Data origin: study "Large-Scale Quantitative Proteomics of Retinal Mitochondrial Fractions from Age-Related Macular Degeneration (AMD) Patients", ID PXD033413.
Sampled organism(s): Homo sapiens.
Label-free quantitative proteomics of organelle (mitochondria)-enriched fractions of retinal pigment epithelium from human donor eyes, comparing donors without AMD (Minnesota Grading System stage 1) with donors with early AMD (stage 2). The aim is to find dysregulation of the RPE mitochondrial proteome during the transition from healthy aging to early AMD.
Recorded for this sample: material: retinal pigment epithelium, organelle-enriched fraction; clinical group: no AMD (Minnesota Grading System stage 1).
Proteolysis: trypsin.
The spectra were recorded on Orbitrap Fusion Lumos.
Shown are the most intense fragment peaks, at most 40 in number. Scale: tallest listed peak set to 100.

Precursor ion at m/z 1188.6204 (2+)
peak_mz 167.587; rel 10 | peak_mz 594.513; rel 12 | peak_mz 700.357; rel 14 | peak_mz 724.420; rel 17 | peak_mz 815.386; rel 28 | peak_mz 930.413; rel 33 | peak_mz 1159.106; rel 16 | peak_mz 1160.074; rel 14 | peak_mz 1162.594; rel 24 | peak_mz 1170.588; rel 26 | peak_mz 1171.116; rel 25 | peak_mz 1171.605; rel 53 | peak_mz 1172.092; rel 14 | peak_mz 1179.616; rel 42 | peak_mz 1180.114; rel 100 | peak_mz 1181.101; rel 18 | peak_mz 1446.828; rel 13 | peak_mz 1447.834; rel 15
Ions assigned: 700.357 = y7, 815.386 = y8 +D, 930.413 = y9 +D, 1446.828 = b12, 1179.616 = precursor-H2O++, 1180.114 = precursor-NH3++, 1447.834 = b12 isotope
Sequences that fit:
  QRRPLRPQVVTDDDGQAPEAK (prob. 60%)
Measured neutral mass: 2375.226 Da